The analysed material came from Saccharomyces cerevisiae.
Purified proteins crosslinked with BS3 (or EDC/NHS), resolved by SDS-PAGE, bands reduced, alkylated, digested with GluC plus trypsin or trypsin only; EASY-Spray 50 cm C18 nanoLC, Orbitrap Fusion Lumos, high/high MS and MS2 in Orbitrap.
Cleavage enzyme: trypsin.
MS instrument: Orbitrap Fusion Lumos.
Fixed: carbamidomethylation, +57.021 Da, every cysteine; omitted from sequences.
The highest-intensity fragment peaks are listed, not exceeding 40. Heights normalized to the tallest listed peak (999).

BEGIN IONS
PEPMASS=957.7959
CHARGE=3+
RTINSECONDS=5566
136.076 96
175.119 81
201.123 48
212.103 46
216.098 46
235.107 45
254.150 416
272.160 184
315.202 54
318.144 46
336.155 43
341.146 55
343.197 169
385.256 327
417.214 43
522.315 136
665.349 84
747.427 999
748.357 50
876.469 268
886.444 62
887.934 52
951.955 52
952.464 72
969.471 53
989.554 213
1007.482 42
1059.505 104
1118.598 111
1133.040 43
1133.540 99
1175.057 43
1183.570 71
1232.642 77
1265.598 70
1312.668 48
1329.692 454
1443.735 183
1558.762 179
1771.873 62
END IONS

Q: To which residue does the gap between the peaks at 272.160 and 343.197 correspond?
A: Peak-to-peak difference 71.037; matches alanine (A), residue mass 71.037.

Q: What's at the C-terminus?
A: Arginine (R).

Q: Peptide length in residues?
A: The peptide has 25 residues.

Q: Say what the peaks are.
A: imm. Y = 136.076; y1 = 175.119; internal-SL = 201.123; internal-NP = 212.103; internal-SQ = 216.098; internal-AY = 235.107; b3-18 = 254.150; b3 = 272.160; a4 = 315.202; internal-AYT-18 = 318.144; internal-AYT = 336.155; internal-PNE = 341.146; b4 = 343.197; y3 = 385.256; y4 = 522.315; y11^2+ = 665.349; y6 = 747.427; y7 = 876.469; y15^2+ = 886.444; y16^2+ = 951.955; y16^2+ iso1 = 952.464; b9 = 969.471; y8 = 989.554; y17-17^2+ = 1007.482; y18^2+ = 1059.505; y9 = 1118.598; y19^2+ = 1133.040; y19^2+ iso1 = 1133.540; y20-17^2+ = 1175.057; y20^2+ = 1183.570; y10 = 1232.642; y11-17 = 1312.668; y11 = 1329.692; y12 = 1443.735; y13 = 1558.762; y15 = 1771.873

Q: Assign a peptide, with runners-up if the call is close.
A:
  ASLAYTFSQMNVDNPNELEPQHPLR: 99%

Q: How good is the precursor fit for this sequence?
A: 0.0 ppm, based on a calculated m/z of 957.7959.